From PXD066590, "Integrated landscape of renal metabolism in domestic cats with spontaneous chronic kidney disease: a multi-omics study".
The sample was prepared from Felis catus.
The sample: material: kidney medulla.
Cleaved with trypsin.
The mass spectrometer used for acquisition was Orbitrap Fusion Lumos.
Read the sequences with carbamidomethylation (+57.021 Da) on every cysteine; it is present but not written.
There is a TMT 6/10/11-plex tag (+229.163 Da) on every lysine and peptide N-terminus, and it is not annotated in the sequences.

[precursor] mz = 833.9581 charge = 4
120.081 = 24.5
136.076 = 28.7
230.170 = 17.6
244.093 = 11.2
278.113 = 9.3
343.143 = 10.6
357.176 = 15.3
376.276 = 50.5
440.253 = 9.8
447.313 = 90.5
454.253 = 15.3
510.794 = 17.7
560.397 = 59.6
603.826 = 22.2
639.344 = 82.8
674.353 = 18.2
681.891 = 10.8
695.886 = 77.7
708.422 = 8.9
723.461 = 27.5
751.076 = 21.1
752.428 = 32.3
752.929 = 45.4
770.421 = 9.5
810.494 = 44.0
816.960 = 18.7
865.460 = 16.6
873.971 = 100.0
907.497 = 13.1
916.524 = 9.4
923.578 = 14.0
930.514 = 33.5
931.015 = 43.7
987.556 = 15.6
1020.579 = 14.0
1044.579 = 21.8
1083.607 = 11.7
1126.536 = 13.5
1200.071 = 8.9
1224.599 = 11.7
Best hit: QNIQGHLGEALIQDLINYCLSYIAK
Estimated confidence: confident, 99%
Explained intensity: 81%
Bonds covered: 15 of 24
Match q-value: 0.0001
Species: Felis catus
Neutral mass: 3331.803 Da
Order taken from the database: Q1-H6, G8-E9, Q13-D14, I16-Y18
Fragment annotation:
120.081 = 24.5 <unknown>
136.076 = 28.7 <immonium Y>
230.170 = 17.6 <whole tag>
244.093 = 11.2 <internal QD>
278.113 = 9.3 <internal NY>
343.143 = 10.6 <unknown>
357.176 = 15.3 <internal IQD>
376.276 = 50.5 <y1>
440.253 = 9.8 <unknown>
447.313 = 90.5 <y2>
454.253 = 15.3 <b6++>
510.794 = 17.7 <b7++>
560.397 = 59.6 <y3>
603.826 = 22.2 <b9++>
639.344 = 82.8 <b10++>
674.353 = 18.2 <unknown>
681.891 = 10.8 <unknown>
695.886 = 77.7 <b11++>
708.422 = 8.9 <unknown>
723.461 = 27.5 <y4>
751.076 = 21.1 <unknown>
752.428 = 32.3 <b12++>
752.929 = 45.4 <b12++ isotope>
770.421 = 9.5 <unknown>
810.494 = 44.0 <y5>
816.960 = 18.7 <unknown>
865.460 = 16.6 <b14-NH3++>
873.971 = 100.0 <b14++>
907.497 = 13.1 <b6>
916.524 = 9.4 <unknown>
923.578 = 14.0 <y6>
930.514 = 33.5 <b15++>
931.015 = 43.7 <b15++ isotope>
987.556 = 15.6 <unknown>
1020.579 = 14.0 <b7>
1044.579 = 21.8 <unknown>
1083.607 = 11.7 <y7>
1126.536 = 13.5 <unknown>
1200.071 = 8.9 <unknown>
1224.599 = 11.7 <unknown>